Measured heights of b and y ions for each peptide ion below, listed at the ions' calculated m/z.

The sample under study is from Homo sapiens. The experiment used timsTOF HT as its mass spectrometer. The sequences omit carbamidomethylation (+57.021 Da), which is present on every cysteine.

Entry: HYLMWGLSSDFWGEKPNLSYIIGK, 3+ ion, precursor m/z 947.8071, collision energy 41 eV
{301.130, 1.00} <b2>;
{414.214, 0.35} <b3>;
{545.254, 0.72} <b4>;
{680.398, 0.32} <y6>;
{731.333, 0.94} <b5>;
{826.446, 0.71} <y14²⁺>;
{970.991, 0.56} <y17²⁺>;
{1004.578, 0.58} <y9>;
{1081.512, 0.55} <b18²⁺>;
{1149.084, 0.73} <y20²⁺>;
{1206.560, 0.83} <b20²⁺>;
{1214.604, 0.53} <y21²⁺>;
{1271.146, 0.44} <y22²⁺>

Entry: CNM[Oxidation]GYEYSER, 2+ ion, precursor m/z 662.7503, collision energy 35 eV
{275.081, 0.33} <b2>;
{391.194, 1.00} <y3>;
{422.116, 0.50} <b3>;
{554.257, 0.73} <y4>;
{683.299, 0.95} <y5>;
{846.363, 0.40} <y6>;
{903.384, 0.74} <y7>;
{1050.420, 0.51} <y8>

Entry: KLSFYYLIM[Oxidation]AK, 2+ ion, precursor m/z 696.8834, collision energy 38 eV
{329.218, 0.35} <b3>;
{365.185, 0.34} <y3>;
{476.287, 0.27} <b4>;
{478.269, 0.38} <y4>;
{591.353, 0.52} <y5>;
{639.350, 0.19} <b5>;
{754.417, 0.31} <y6>;
{802.413, 0.64} <b6>;
{915.497, 0.41} <b7>;
{917.480, 1.00} <y7>;
{1028.582, 0.33} <b8>;
{1064.548, 0.38} <y8>;
{1151.581, 0.51} <y9>;
{1264.665, 0.35} <y10>

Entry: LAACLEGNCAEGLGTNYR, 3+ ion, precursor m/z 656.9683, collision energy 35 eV
{362.193, 0.67} <y6²⁺>;
{452.225, 0.31} <y3>;
{529.280, 0.49} <b5>;
{553.273, 0.42} <y4>;
{570.759, 1.00} <y10²⁺>;
{610.294, 0.75} <y5>;
{658.323, 0.40} <b6>;
{723.378, 0.28} <y6>;
{777.354, 0.40} <y14²⁺>;
{780.400, 0.29} <y7>;
{829.387, 0.52} <b8>;
{857.370, 0.19} <y15²⁺>;
{909.442, 0.60} <y8>;
{980.480, 0.52} <y9>;
{989.418, 0.36} <b9>;
{1140.510, 0.25} <y10>;
{1246.519, 0.26} <b12>

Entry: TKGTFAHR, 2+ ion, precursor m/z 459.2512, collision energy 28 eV
{312.178, 0.40} <y2>;
{383.215, 0.22} <y3>;
{530.283, 0.22} <y4>;
{631.331, 0.32} <y5>;
{688.353, 1.00} <y6>;
{743.383, 0.27} <b7>;
{816.448, 0.12} <y7>